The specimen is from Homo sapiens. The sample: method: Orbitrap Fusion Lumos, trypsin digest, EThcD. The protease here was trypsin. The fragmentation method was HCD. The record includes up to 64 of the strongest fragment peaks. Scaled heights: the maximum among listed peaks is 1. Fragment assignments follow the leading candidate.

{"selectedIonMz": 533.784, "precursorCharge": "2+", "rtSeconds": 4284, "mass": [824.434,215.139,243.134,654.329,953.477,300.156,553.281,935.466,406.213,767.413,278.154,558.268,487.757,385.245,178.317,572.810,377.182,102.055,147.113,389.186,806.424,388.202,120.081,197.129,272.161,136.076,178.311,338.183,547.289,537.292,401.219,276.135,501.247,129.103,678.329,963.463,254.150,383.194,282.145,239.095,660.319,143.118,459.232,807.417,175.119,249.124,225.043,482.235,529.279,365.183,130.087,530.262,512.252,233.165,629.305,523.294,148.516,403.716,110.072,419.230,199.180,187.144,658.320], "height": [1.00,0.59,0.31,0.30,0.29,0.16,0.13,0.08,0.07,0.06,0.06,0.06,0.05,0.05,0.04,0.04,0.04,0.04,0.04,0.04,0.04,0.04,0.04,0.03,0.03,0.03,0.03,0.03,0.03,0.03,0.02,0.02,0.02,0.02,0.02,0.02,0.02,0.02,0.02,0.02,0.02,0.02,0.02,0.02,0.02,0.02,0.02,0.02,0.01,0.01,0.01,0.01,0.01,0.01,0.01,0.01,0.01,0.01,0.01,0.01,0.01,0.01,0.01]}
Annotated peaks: 147.113: y1, 278.154: y2, 406.213: y3, 553.281: y4, 654.329: y5, 767.413: y6, 824.434: y7, 953.477: y8, 243.134: b2, 300.156: b3, 129.103: y1-H2O, 130.087: y1-NH3, 388.202: y3-H2O, 389.186: y3-NH3, 806.424: y7-H2O, 403.716: y7-H2O^2+, 935.466: y8-H2O, 282.145: b3-H2O, 215.139: a2, 272.161: a3, 249.124: internal TF, 276.135: internal FQ, 377.182: internal TFQ, 419.230: internal GLTF, 102.055: immonium E, 120.081: immonium F
Candidate: LEGLTFQMK (secure)
Chemical formula: C48H79N11O14S | Cleavages seen: 8 of 8 | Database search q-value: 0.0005 | Source protein: Apolipoprotein A-IV (APOA4, P06727) | Protein positions: 238-246 | Neutral mass: 1065.553 Da | Peptide ends: one end was not made by the enzyme